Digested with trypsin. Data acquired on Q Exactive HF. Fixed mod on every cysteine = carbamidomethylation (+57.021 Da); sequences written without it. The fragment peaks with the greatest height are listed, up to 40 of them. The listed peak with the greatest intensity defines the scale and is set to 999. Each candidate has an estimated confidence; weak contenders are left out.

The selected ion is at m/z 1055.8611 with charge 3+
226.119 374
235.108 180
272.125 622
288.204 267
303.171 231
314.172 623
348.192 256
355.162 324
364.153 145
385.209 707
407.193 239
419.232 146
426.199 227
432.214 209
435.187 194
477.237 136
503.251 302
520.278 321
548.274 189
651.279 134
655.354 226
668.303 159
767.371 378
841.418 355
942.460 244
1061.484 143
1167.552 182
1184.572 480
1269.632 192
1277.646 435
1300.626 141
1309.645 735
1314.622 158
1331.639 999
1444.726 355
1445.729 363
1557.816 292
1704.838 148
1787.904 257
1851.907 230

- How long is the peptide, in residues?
  The peptide is 27 residues long.

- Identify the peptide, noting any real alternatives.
  LAEAYPQEAQNVFM[+15.9949]LLFQNTGETHEIR (very strong, 99%)

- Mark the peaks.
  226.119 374 internal-PQ
235.108 180 internal-AY
272.125 622 internal-AEA
288.204 267 y2
303.171 231 n/a
314.172 623 b3
348.192 256 n/a
355.162 324 internal-PQE
364.153 145 internal-EAY
385.209 707 b4
407.193 239 n/a
419.232 146 n/a
426.199 227 internal-PQEA
432.214 209 n/a
435.187 194 internal-AEAY
477.237 136 n/a
503.251 302 n/a
520.278 321 a5
548.274 189 b5
651.279 134 n/a
655.354 226 y5
668.303 159 internal-PQEAQN
767.371 378 y6-NH3
841.418 355 y7
942.460 244 y8
1061.484 143 n/a
1167.552 182 y10-NH3
1184.572 480 y10
1269.632 192 n/a
1277.646 435 y22-CH4SO(2+)
1300.626 141 y22-H2O(2+)
1309.645 735 y22(2+)
1314.622 158 b12
1331.639 999 y11
1444.726 355 y12
1445.729 363 y12 isotope
1557.816 292 y13
1704.838 148 y14
1787.904 257 y15-CH4SO
1851.907 230 y15

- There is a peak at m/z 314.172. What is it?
  The signal at m/z 314.172 is annotated b3: the first 3 residues (LAE), charge 1+.

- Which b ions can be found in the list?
  b3, b4, b5 and b12.

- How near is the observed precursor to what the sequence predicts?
  Computed m/z 1055.8485, giving +11.9 ppm error.

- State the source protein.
  Vitellogenin A (VgA, A0A1L5LBJ0, Locusta migratoria), residues 170 to 196.